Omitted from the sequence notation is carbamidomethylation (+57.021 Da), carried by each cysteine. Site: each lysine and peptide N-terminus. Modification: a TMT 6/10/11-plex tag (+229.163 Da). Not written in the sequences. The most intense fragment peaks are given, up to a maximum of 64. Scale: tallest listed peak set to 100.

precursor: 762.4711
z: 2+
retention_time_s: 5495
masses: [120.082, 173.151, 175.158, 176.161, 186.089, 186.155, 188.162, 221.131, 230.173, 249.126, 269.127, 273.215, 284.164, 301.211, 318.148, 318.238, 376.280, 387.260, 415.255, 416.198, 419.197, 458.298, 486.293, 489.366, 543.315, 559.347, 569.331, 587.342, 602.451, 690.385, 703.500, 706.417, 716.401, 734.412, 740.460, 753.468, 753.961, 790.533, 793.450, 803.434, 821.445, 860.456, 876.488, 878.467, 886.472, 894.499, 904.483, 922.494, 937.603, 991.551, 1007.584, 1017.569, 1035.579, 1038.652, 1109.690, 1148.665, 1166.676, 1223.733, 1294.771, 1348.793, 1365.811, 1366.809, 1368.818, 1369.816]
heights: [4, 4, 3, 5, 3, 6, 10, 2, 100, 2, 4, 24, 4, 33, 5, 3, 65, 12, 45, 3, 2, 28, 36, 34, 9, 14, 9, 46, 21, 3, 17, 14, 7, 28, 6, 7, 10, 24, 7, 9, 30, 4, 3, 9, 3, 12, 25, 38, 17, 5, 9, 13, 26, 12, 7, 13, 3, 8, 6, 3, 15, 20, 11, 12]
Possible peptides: {"ANATFSTLIK": "high"}
Mods: only the fixed ones | Formula: C64[13C]8H120N14[15N]2O19 | Explained intensity: 84% | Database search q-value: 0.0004 | Protein match: FAD linked oxidase domain protein (Dhaf_4383, B8FVI6) | Organism: Desulfitobacterium hafniense | Neutral mass: 1522.928 Da | Order taken from the database: none
Labelled peaks: y1 376.280; y2 489.366; y3 602.451; y4 703.500; y5 790.533; y6 937.603; y7 1038.652; y8 1109.690; y9 1223.733; b1 301.211; b2 415.255; b3 486.293; b4 587.342; b5 734.412; b6 821.445; b7 922.494; b8 1035.579; b9 1148.665; b4-H2O 569.331; b5-H2O 716.401; b6-H2O 803.434; b7-H2O 904.483; b8-H2O 1017.569; a1 273.215; a2 387.260; a3 458.298; a4 559.347; a5 706.417; a6 793.450; a7 894.499; a8 1007.584; parent-H2O 2+ 753.468; parent-NH3 2+ 753.961; internal NA 186.089; internal TF-CO 221.131; internal TF 249.126; immonium F 120.082; tag ion 230.173

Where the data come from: The material is from Desulfitobacterium hafniense DCB-2. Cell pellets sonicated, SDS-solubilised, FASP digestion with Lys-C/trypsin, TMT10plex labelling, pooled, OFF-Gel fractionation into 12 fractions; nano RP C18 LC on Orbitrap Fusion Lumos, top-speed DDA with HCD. The proteins were cleaved with trypsin. The measurements used Orbitrap Fusion Lumos as the mass spectrometer and HCD for fragmentation.